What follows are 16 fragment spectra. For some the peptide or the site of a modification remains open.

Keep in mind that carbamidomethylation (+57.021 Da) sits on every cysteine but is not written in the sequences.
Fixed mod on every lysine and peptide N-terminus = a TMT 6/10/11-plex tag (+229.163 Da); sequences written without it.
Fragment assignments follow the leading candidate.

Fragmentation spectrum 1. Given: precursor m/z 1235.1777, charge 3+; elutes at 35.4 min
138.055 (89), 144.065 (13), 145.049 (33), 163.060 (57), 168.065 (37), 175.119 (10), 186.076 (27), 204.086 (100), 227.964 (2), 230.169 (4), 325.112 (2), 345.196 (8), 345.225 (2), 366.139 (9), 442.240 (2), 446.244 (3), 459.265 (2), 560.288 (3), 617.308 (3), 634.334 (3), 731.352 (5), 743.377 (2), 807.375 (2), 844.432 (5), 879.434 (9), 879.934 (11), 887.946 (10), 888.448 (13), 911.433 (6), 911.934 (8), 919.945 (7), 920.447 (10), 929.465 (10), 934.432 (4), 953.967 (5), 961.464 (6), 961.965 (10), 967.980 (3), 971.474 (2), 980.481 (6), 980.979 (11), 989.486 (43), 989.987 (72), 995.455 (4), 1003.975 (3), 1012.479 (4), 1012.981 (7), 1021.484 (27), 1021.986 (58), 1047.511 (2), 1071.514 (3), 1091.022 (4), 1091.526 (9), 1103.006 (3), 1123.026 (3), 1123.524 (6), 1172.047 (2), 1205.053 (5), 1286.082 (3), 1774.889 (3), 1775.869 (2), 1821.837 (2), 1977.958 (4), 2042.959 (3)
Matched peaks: 175.119 y1+, 345.225 y3+, 459.265 y4+, 807.375 y7+, 995.455 y9+, 345.196 b1+, 446.244 b2+, 560.288 b3+, 617.308 b4+, 731.352 b5+, 844.432 b6+, 442.240 y4-NH3+, 743.377 y7-CH4SO+, 138.055 HexNAc fragment, 144.065 HexNAc fragment, 168.065 HexNAc-2H2O, 186.076 HexNAc-H2O, 204.086 HexNAc, 366.139 HexHexNAc, 919.945 Y0++, 1021.484 Y1++, 1123.026 Y2++, 230.169 intact tag, 920.447 Y0++ iso1, 1021.986 Y1++ iso1, 1123.524 Y2++ iso1
Assignment: DTNGN(HexNAc2Hex9)ISTSNM(ox)NAVR (fairly confident)
PTMs: an N-glycan of composition HexNAc2Hex9 on N5 and oxidation on M11; Mass error: -0.5 ppm

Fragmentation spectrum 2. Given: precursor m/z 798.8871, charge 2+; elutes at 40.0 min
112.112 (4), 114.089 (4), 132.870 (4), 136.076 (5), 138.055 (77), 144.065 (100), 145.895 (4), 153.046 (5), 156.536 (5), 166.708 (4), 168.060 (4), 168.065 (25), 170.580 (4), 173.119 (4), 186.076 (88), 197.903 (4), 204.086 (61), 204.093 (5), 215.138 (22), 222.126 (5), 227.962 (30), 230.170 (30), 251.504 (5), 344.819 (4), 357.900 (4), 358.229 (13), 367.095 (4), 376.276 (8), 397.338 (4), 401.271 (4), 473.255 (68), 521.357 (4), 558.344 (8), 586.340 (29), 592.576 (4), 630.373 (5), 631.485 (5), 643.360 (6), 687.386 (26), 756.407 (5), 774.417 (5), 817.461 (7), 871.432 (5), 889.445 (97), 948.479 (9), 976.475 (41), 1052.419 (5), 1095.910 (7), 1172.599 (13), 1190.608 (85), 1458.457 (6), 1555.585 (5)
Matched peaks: 215.138 y2+, 358.229 b1+, 473.255 b2+, 586.340 b3+, 687.386 b4+, 774.417 b5+, 889.445 b6+, 976.475 b7+, 756.407 b5-H2O+, 871.432 b6-H2O+, 558.344 a3+, 948.479 a7+, 138.055 HexNAc fragment, 144.065 HexNAc fragment, 168.065 HexNAc-2H2O, 186.076 HexNAc-H2O, 204.086 HexNAc, 1190.608 Y0+, 230.170 intact tag
Assignment: QDITSDSPV plus O-linked sugar of composition HexNAc2 (+406.159 Da), site not determined (fairly confident)

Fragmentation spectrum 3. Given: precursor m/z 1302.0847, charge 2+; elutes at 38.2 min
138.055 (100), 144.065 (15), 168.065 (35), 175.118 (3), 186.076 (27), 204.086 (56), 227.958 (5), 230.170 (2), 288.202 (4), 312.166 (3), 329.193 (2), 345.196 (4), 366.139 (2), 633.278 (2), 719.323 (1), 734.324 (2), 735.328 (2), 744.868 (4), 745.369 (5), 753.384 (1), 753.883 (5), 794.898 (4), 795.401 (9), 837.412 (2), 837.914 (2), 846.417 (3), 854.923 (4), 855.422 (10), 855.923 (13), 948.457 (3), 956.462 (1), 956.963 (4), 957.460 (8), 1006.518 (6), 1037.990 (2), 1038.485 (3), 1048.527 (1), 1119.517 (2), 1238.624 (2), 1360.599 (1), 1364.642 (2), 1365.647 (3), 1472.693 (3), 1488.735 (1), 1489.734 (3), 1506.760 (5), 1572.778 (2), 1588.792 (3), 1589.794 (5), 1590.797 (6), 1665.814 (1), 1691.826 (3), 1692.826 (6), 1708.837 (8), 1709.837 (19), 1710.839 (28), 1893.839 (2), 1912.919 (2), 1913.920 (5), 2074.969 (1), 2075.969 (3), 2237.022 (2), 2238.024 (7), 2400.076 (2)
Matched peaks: 175.118 y1+, 329.193 y3+, 633.278 y6+, 734.324 y7+, 948.457 y9+, 345.196 b1+, 312.166 y3-NH3+, 138.055 HexNAc fragment, 144.065 HexNAc fragment, 168.065 HexNAc-2H2O, 186.076 HexNAc-H2O, 204.086 HexNAc, 366.139 HexHexNAc, 753.384 Y0++, 854.923 Y1++, 956.462 Y2++, 1708.837 Y1+, 230.170 intact tag, 735.328 y7+ iso1, 753.883 Y0++ iso1, 855.422 Y1++ iso1, 855.923 Y1++ iso2, 956.963 Y2++ iso1, 957.460 Y2++ iso2, 1709.837 Y1+ iso1, 1710.839 Y1+ iso2
Assignment: DN(HexNAc3Hex3)VTITCGSPGR via the M+2 peak (fairly confident)
PTMs: an N-glycan of composition HexNAc3Hex3 on N2; Species: Drosophila melanogaster

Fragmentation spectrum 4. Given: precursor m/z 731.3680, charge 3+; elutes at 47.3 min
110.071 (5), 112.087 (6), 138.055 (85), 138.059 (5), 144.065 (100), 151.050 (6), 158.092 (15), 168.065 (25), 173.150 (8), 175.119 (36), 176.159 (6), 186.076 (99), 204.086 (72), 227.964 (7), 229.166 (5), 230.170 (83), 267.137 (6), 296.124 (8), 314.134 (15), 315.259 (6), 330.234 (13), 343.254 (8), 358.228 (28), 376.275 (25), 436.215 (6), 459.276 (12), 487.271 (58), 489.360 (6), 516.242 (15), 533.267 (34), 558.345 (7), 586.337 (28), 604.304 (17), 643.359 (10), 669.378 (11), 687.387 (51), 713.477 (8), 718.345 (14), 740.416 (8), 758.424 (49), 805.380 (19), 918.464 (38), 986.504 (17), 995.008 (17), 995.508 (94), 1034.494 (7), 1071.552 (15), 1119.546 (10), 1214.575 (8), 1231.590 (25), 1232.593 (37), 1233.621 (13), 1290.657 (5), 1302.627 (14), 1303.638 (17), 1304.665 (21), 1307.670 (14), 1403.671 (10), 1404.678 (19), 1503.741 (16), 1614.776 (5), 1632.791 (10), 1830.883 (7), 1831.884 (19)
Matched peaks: 175.119 y1+, 436.215 y4+, 533.267 y5+, 267.137 y5++, 604.304 y6+, 718.345 y7+, 805.380 y8+, 918.464 y9+, 1231.590 y12+, 1302.627 y13+, 1403.671 y14+, 358.228 b1+, 487.271 b2+, 586.337 b3+, 687.387 b4+, 758.424 b5+, 1071.552 b8+, 158.092 y1-NH3+, 516.242 y5-NH3+, 669.378 b4-H2O+, 740.416 b5-H2O+, 330.234 a1+, 459.276 a2+, 558.345 a3+, 138.055 HexNAc fragment, 144.065 HexNAc fragment, 168.065 HexNAc-2H2O, 186.076 HexNAc-H2O, 204.086 HexNAc, 995.008 Y0++, 296.124 int(PTD-H2O), 314.134 int(PTD), 112.087 imm. R-NH3, 230.170 intact tag, 1232.593 y12+ iso1, 1303.638 y13+ iso1
Assignment: QEVTAPTDLSNAPSSSR plus O-linked sugar of composition HexNAc1 (+203.079 Da), site not determined (fairly confident)

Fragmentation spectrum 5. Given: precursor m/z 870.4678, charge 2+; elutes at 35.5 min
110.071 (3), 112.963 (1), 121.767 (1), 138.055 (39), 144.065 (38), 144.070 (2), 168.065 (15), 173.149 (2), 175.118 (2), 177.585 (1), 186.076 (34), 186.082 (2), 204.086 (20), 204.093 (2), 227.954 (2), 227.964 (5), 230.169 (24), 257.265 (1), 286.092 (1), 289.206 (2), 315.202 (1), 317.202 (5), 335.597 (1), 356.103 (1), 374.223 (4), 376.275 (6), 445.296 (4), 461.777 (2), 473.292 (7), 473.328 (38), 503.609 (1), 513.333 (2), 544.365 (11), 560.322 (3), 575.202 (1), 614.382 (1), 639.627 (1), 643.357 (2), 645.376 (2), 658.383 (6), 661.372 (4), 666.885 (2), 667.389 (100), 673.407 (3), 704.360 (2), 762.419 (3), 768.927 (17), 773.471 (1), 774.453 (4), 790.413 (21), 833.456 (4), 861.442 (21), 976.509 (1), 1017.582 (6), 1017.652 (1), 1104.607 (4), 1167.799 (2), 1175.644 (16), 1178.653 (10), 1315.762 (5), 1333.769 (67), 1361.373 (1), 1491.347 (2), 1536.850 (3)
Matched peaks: 376.275 y1+, 473.328 y2+, 544.365 y3+, 673.407 y4+, 774.453 y5+, 1017.582 y8+, 317.202 b1+, 374.223 b2+, 473.292 b3+, 560.322 b4+, 661.372 b5+, 790.413 b6+, 861.442 b7+, 643.357 b5-H2O+, 289.206 a1+, 445.296 a3+, 762.419 a6+, 833.456 a7+, 138.055 HexNAc fragment, 144.065 HexNAc fragment, 168.065 HexNAc-2H2O, 186.076 HexNAc-H2O, 204.086 HexNAc, 667.389 Y0++, 768.927 Y1++, 1333.769 Y0+, 1536.850 Y1+, 230.169 intact tag
Assignment: SGVSTEAPK with O-linked sugar of composition HexNAc2 (+406.159 Da); the site is not settled (fairly confident)

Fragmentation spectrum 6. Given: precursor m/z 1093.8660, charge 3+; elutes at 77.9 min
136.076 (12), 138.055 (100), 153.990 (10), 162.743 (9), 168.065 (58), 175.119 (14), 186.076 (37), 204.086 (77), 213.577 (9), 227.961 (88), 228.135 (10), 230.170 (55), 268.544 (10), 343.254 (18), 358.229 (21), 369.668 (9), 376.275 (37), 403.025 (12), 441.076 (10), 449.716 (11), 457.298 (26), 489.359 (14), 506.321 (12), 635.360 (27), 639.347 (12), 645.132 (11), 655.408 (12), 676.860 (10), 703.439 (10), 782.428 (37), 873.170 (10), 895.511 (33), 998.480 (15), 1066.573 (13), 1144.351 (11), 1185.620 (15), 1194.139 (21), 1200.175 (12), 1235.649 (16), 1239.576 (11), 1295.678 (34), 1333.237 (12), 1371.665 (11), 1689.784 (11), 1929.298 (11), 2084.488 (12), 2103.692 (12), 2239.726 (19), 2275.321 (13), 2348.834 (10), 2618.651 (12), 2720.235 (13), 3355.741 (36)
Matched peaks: 376.275 y1+, 489.359 y2+, 343.254 b1+, 506.321 b2+, 635.360 b3+, 782.428 b4+, 895.511 b5+, 1066.573 b7+, 138.055 HexNAc fragment, 168.065 HexNAc-2H2O, 186.076 HexNAc-H2O, 204.086 HexNAc, 1194.139 Y0++, 1295.678 Y1++, 136.076 imm. Y, 230.170 intact tag
Assignment: LYEFIGNQN(HexNAc2Hex3)MTQTELK (fairly confident)
PTMs: an N-glycan of composition HexNAc2Hex3 on N9; Mass error: -0.6 ppm; Species: Drosophila melanogaster

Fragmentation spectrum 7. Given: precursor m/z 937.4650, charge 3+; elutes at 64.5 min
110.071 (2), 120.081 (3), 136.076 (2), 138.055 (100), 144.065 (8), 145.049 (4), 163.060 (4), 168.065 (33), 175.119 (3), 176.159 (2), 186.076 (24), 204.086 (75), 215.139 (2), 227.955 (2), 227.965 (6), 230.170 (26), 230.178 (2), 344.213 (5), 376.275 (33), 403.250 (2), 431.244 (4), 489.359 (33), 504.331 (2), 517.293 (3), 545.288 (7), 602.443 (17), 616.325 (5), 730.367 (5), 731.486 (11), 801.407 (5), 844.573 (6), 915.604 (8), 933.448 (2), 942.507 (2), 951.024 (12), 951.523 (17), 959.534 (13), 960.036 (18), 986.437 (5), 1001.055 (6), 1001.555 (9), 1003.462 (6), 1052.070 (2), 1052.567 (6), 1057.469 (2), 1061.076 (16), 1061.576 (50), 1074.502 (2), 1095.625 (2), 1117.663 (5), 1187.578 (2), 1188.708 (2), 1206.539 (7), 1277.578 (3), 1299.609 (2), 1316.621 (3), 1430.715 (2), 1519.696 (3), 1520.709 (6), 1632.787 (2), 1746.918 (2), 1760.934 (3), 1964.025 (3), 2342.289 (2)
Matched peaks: 376.275 y1+, 489.359 y2+, 602.443 y3+, 731.486 y4+, 844.573 y5+, 915.604 y6+, 1117.663 y8+, 1188.708 y9+, 344.213 b1+, 431.244 b2+, 545.288 b3+, 616.325 b4+, 730.367 b5+, 801.407 b6+, 1003.462 b8+, 1074.502 b9+, 1187.578 b10+, 1316.621 b11+, 986.437 b8-NH3+, 1057.469 b9-NH3+, 1299.609 b11-NH3+, 403.250 a2+, 517.293 a3+, 138.055 HexNAc fragment, 144.065 HexNAc fragment, 168.065 HexNAc-2H2O, 186.076 HexNAc-H2O, 204.086 HexNAc, 959.534 Y0++, 1061.076 Y1++, 230.170 intact tag, 960.036 Y0++ iso1
Assignment: NSNAN(HexNAc2Hex3)ASDALEILK (fairly confident)
PTMs: an N-glycan of composition HexNAc2Hex3 on N5; Mass error: -0.5 ppm

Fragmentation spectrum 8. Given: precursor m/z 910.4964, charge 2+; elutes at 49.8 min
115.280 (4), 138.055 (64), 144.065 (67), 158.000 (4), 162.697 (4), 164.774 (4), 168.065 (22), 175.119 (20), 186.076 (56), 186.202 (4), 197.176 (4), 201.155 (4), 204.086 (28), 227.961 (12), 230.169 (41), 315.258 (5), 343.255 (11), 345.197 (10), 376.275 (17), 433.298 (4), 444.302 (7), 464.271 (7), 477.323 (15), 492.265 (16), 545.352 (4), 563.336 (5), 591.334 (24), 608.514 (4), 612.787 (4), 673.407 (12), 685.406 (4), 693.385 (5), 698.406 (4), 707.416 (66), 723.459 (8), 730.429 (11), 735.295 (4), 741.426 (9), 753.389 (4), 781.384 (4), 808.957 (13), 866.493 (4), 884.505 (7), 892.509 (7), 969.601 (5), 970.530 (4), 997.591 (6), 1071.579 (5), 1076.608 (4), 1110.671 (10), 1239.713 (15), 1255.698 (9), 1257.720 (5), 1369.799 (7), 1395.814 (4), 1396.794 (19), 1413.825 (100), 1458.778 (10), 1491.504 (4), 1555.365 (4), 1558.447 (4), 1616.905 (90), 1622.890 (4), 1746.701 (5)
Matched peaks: 175.119 y1+, 741.426 y7+, 970.530 y9+, 1071.579 y10+, 343.255 b1+, 444.302 b2+, 545.352 b3+, 673.407 b4+, 730.429 b5+, 884.505 b7+, 997.591 b8+, 1110.671 b9+, 1239.713 b10+, 866.493 b7-H2O+, 315.258 a1+, 138.055 HexNAc fragment, 144.065 HexNAc fragment, 168.065 HexNAc-2H2O, 186.076 HexNAc-H2O, 204.086 HexNAc, 707.416 Y0++, 808.957 Y1++, 1413.825 Y0+, 1616.905 Y1+, 230.169 intact tag
Assignment: ITTQGPGLLER with O-linked sugar of composition HexNAc2 (+406.159 Da) (unlocalised) (fairly confident)

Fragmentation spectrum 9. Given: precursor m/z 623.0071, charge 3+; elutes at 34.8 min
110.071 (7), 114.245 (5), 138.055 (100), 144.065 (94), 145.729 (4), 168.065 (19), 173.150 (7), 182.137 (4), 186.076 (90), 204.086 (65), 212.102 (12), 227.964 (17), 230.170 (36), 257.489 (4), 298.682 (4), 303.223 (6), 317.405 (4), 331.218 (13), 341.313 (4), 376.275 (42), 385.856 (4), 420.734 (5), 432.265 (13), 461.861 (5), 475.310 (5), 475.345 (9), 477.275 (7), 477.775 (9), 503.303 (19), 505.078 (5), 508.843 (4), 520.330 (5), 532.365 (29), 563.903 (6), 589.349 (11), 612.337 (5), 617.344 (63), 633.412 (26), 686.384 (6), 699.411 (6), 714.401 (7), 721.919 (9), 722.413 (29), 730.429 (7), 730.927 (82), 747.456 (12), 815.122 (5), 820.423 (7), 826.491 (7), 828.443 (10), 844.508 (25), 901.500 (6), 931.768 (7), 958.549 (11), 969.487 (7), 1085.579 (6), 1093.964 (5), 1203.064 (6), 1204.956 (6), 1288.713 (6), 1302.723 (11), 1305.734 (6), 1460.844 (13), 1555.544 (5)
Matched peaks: 376.275 y1+, 475.345 y2+, 532.365 y3+, 633.412 y4+, 747.456 y5+, 844.508 y6+, 958.549 y7+, 331.218 b1+, 432.265 b2+, 503.303 b3+, 617.344 b4+, 714.401 b5+, 828.443 b6+, 1085.579 b9+, 730.429 y5-NH3+, 826.491 y6-H2O+, 969.487 b8-NH3+, 303.223 a1+, 475.310 a3+, 589.349 a4+, 138.055 HexNAc fragment, 144.065 HexNAc fragment, 168.065 HexNAc-2H2O, 186.076 HexNAc-H2O, 204.086 HexNAc, 730.927 Y0++, 1460.844 Y0+, 212.102 int(NP), 230.170 intact tag
Assignment: TTANPNTGVK with O-linked sugar of composition HexNAc2 (+406.159 Da) (unlocalised) (fairly confident)

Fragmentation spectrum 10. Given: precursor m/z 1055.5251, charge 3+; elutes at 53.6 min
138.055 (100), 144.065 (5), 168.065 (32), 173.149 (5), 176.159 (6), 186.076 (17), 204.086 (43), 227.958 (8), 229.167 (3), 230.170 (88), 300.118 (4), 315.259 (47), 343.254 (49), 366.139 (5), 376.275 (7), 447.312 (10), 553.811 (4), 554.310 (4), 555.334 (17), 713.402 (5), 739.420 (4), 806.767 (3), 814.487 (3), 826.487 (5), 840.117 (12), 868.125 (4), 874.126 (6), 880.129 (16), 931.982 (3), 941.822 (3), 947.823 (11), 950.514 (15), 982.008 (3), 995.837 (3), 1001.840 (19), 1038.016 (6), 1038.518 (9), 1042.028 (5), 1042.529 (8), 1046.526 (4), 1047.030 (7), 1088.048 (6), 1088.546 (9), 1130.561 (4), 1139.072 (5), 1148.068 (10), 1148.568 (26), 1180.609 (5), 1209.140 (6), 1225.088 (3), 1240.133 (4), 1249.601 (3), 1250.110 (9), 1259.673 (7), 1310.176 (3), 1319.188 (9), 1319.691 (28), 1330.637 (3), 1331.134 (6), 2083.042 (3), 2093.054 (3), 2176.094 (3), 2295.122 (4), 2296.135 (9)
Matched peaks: none
Assignment: none found

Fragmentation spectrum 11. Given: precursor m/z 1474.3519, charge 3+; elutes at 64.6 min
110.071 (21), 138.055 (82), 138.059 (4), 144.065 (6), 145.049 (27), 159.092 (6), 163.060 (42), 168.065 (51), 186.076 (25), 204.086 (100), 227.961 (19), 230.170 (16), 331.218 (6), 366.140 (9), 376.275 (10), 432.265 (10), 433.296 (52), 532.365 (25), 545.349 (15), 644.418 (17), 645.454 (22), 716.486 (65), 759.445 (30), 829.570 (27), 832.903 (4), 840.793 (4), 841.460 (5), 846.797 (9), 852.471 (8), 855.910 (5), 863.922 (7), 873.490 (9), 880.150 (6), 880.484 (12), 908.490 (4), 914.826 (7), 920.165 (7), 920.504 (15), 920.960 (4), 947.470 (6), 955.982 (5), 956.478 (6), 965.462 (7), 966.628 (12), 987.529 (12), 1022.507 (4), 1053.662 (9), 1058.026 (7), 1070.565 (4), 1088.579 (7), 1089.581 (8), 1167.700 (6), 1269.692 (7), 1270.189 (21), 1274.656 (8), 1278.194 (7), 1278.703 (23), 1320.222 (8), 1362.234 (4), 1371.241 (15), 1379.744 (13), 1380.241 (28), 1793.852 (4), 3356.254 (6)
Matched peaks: none
Assignment: unknown

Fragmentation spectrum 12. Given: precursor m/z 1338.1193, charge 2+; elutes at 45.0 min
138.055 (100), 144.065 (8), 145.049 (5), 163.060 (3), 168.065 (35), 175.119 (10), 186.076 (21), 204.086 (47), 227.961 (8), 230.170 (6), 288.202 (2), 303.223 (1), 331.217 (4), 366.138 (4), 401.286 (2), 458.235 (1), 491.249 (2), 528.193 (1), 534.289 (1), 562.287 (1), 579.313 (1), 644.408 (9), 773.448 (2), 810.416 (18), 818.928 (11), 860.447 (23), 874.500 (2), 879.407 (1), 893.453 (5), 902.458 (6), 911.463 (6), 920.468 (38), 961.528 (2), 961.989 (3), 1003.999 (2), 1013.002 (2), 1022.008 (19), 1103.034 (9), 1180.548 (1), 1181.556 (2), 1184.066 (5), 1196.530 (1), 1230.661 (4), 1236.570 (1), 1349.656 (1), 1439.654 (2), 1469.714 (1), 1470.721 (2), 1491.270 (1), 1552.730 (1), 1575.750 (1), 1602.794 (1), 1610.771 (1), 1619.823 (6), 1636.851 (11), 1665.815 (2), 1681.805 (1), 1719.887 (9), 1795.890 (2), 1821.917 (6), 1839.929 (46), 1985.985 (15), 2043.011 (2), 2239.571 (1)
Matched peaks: 175.119 y1+, 288.202 y2+, 401.286 y3+, 644.408 y6+, 773.448 y7+, 874.500 y8+, 961.528 y9+, 331.217 b1+, 491.249 b2+, 562.287 b3+, 1236.570 b10+, 1349.656 b11+, 303.223 a1+, 534.289 a3+, 138.055 HexNAc fragment, 144.065 HexNAc fragment, 168.065 HexNAc-2H2O, 186.076 HexNAc-H2O, 204.086 HexNAc, 366.138 HexHexNAc, 528.193 Hex2HexNAc, 818.928 Y0++, 920.468 Y1++, 1022.008 Y2++, 1103.034 Y3++, 1184.066 Y4++, 1636.851 Y0+, 1839.929 Y1+, 1985.985 Y1+Fuc+, 2043.011 Y2+, 230.170 intact tag
Assignment: TCAN(HexNAc2Hex3Fuc1)STEGSVLLR (fairly confident)
PTMs: an N-glycan of composition HexNAc2Hex3Fuc1 on N4; Mass error: +1.3 ppm; Species: Drosophila melanogaster

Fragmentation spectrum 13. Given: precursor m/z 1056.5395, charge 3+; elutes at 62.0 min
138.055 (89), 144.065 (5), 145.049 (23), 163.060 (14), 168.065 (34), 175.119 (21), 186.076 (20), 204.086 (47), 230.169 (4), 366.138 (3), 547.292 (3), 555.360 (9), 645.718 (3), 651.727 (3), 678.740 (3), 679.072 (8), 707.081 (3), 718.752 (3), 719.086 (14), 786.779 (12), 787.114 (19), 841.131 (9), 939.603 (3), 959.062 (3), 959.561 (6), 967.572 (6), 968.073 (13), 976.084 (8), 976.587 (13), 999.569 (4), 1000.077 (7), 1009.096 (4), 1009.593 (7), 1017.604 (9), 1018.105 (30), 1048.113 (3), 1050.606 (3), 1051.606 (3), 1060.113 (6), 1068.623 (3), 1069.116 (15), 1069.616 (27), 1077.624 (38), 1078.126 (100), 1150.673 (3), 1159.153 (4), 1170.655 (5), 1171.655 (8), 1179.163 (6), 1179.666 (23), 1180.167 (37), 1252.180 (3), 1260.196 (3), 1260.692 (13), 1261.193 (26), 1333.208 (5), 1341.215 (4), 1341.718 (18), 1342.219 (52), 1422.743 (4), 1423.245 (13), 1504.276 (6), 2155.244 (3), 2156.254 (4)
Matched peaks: none
Assignment: no reliable match

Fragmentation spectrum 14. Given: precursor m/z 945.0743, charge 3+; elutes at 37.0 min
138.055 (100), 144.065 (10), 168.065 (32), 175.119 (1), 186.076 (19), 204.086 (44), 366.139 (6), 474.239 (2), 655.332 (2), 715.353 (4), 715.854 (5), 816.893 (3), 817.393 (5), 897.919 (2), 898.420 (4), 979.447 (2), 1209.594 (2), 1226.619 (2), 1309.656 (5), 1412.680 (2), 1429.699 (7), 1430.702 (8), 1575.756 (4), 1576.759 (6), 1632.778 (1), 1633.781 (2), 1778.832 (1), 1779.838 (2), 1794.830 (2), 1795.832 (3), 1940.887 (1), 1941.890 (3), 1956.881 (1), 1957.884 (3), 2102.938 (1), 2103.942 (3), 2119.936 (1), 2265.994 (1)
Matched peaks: 175.119 y1+, 474.239 b2+, 138.055 HexNAc fragment, 144.065 HexNAc fragment, 168.065 HexNAc-2H2O, 186.076 HexNAc-H2O, 204.086 HexNAc, 366.139 HexHexNAc, 715.353 Y1++, 816.893 Y2++, 897.919 Y3++, 1226.619 Y0+, 1429.699 Y1+, 1575.756 Y1+Fuc+, 1632.778 Y2+, 1778.832 Y2+Fuc+, 1794.830 Y3+, 1956.881 Y4+, 715.854 Y1++ iso1, 817.393 Y2++ iso1, 898.420 Y3++ iso1, 1430.702 Y1+ iso1, 1576.759 Y1+Fuc+ iso1, 1633.781 Y2+ iso1, 1779.838 Y2+Fuc+ iso1, 1795.832 Y3+ iso1, 1957.884 Y4+ iso1
Assignment: EDYN(HexNAc4Hex4Fuc1)STLR (fairly confident)
PTMs: an N-glycan of composition HexNAc4Hex4Fuc1 on N4; Mass error: +0.1 ppm

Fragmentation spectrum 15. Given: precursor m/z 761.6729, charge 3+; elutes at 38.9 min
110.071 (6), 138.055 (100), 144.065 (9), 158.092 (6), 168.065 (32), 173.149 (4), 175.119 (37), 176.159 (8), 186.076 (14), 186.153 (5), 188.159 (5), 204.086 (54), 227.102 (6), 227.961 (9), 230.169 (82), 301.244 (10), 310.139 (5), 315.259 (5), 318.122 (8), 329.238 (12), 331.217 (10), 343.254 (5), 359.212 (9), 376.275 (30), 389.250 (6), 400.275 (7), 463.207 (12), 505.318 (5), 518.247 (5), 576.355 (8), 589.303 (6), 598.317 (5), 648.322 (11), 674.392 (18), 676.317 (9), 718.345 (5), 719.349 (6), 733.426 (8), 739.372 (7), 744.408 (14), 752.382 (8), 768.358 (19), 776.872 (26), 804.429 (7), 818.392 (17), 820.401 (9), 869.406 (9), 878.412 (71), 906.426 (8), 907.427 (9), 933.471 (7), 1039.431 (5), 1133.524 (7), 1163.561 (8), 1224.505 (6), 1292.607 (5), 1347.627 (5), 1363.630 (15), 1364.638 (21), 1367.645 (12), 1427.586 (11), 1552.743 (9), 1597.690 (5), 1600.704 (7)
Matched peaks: 175.119 y1+, 463.207 y4+, 1039.431 y9+, 1224.505 y11+, 329.238 b1+, 400.275 b2+, 158.092 y1-NH3+, 318.122 y2-NH3+, 301.244 a1+, 138.055 HexNAc fragment, 144.065 HexNAc fragment, 168.065 HexNAc-2H2O, 186.076 HexNAc-H2O, 204.086 HexNAc, 518.247 Y0+++, 776.872 Y0++, 878.412 Y1++, 1552.743 Y0+, 230.169 intact tag
Assignment: VAN(HexNAc2Hex2)SSCLEGACR (fairly confident)
PTMs: an N-glycan of composition HexNAc2Hex2 on N3; Mass error: -0.5 ppm; Species: Drosophila melanogaster

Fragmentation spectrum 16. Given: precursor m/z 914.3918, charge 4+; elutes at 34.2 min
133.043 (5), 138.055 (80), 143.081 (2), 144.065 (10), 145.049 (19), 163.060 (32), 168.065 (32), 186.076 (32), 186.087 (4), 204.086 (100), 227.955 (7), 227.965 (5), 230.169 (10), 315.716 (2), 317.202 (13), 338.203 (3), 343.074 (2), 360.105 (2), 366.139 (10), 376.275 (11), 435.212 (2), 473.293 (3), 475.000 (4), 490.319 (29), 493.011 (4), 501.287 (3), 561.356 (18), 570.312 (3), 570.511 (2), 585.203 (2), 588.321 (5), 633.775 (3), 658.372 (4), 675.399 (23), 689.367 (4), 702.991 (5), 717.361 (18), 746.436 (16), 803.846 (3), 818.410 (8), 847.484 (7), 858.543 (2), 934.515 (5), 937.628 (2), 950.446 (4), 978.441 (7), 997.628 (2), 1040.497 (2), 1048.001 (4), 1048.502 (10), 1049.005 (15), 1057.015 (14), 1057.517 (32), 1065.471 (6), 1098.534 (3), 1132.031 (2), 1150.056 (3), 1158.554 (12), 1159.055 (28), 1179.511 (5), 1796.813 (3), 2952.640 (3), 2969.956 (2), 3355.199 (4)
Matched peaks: 376.275 y1+, 490.319 y2+, 561.356 y3+, 675.399 y4+, 338.203 y4++, 746.436 y5+, 847.484 y6+, 934.515 y7+, 1796.813 y15+, 317.202 b1+, 501.287 b3+, 588.321 b4+, 717.361 b5+, 818.410 b6+, 978.441 b7+, 1065.471 b8+, 1179.511 b9+, 658.372 y4-NH3+, 570.312 b4-H2O+, 473.293 a3+, 689.367 a5+, 950.446 a7+, 138.055 HexNAc fragment, 144.065 HexNAc fragment, 168.065 HexNAc-2H2O, 186.076 HexNAc-H2O, 204.086 HexNAc, 366.139 HexHexNAc, 1057.015 Y0++, 1158.554 Y1++, 186.087 int(AN), 133.043 imm. C(cam), 230.169 intact tag, 1057.517 Y0++ iso1, 1159.055 Y1++ iso1
Assignment: SPSSETCSN(HexNAc2Hex7)STANANK via the M+1 peak (fairly confident)
PTMs: an N-glycan of composition HexNAc2Hex7 on N9; Species: Drosophila melanogaster

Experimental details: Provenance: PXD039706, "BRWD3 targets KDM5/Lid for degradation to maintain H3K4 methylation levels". The sample was sourced from Drosophila melanogaster. Sample conditions: material: embryos; time: 18-24 h after egg laying; extract: anti-HA immunoprecipitation; mixed conditions: BRWD3-HA IP and Oregon-R control IP, 3 replicates each. Enzymatic digestion was performed using trypsin. Instrument used: Orbitrap Fusion. Fragmentation used: HCD.